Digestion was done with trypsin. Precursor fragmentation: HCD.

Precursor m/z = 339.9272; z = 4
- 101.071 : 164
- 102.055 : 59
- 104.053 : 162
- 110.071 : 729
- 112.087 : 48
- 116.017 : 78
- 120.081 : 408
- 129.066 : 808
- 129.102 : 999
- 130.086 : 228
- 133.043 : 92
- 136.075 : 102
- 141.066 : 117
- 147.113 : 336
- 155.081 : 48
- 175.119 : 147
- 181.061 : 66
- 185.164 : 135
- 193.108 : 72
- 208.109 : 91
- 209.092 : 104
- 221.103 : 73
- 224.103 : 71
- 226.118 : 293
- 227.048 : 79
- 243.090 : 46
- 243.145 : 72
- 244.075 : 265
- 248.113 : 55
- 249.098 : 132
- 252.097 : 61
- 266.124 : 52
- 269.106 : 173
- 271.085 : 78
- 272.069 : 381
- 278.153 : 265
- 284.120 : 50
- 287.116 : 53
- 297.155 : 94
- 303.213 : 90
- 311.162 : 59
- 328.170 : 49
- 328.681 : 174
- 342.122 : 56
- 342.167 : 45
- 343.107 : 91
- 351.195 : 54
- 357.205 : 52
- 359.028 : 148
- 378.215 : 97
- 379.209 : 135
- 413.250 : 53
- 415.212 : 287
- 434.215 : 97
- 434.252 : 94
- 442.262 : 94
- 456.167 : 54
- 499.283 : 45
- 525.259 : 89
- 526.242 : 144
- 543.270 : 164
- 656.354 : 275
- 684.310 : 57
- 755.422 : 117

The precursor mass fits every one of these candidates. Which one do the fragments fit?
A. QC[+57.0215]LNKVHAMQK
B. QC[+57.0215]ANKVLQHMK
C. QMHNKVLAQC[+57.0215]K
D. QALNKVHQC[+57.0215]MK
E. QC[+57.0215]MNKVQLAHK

Answer B: QC[+57.0215]ANKVLQHMK. Matched b and y ions by option: 1 for A, 11 for B, 1 for C, 2 for D and 1 for E.

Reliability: 99%
Ion assignments:
  147.113 y1
  278.153 y2
  415.212 y3
  208.109 y3++
  543.270 y4
  656.354 y5
  328.681 y5++
  755.422 y6
  378.215 y6++
  442.262 y7++
  499.283 y8++
  129.102 y1-H2O
  130.086 y1-NH3
  525.259 y4-H2O
  526.242 y4-NH3
  271.085 b2-H2O
  272.069 b2-NH3
  342.122 b3-H2O
  343.107 b3-NH3
  456.167 b4-H2O
  684.310 b6-NH3
  342.167 b6-H2O++
  101.071 a1
  243.145 internal NK
  266.124 internal QH
  269.106 internal HM
  379.209 internal LQH
  413.250 internal ANKV
  104.053 Imm-M
  110.071 Imm-H
  133.043 Imm-C(cam)